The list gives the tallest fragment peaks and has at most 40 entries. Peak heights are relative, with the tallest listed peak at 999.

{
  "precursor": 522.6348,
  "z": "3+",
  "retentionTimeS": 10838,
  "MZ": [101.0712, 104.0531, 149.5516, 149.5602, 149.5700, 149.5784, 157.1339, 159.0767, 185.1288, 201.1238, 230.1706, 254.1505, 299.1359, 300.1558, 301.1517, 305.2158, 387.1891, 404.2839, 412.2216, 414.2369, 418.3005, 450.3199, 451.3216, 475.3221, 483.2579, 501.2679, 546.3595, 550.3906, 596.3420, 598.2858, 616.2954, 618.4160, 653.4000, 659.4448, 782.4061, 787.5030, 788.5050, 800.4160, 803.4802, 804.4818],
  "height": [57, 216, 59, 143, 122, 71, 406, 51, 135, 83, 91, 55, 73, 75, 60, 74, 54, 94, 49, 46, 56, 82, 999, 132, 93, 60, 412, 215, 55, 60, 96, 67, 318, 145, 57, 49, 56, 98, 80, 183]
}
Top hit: AITGASLADIMAK[TMTpro]
ID confidence: very high, 99%
Alternatives: none in contention
Modified residues: a TMTpro tag on K13
Molecular formula: C62[13C]7H121N15[15N]2O21S
Monoisotopic mass: 1564.8819 Da
Mass error: +0.4 ppm
Explained intensity: 53%
Cleavages seen: 6 of 12
Source protein: Large ribosomal subunit protein eL24 (Rpl24, Q8BP67)
Protein positions: 81-93
Interpreted peaks: 104.0531 -> immonium M, 157.1339 -> a2+, 159.0767 -> int(TG), 185.1288 -> b2+, 201.1238 -> int(SL), 300.1558 -> int(LAD), 305.2158 -> whole tag, 387.1891 -> int(SLAD), 414.2369 -> b5+, 451.3216 -> y1+, 483.2579 -> b6-H2O+, 501.2679 -> b6+, 596.3420 -> b7-H2O+, 653.4000 -> y3+, 782.4061 -> b9-H2O+, 800.4160 -> b9+

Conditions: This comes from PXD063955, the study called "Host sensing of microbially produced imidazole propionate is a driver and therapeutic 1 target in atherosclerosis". Derived from Mus musculus. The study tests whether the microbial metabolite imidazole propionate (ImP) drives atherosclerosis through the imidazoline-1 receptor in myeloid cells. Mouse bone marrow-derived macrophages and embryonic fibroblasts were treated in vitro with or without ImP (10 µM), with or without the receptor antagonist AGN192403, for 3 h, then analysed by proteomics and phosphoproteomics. Proteins were proteolysed with trypsin. Instrument = Orbitrap Fusion; fragmentation = HCD.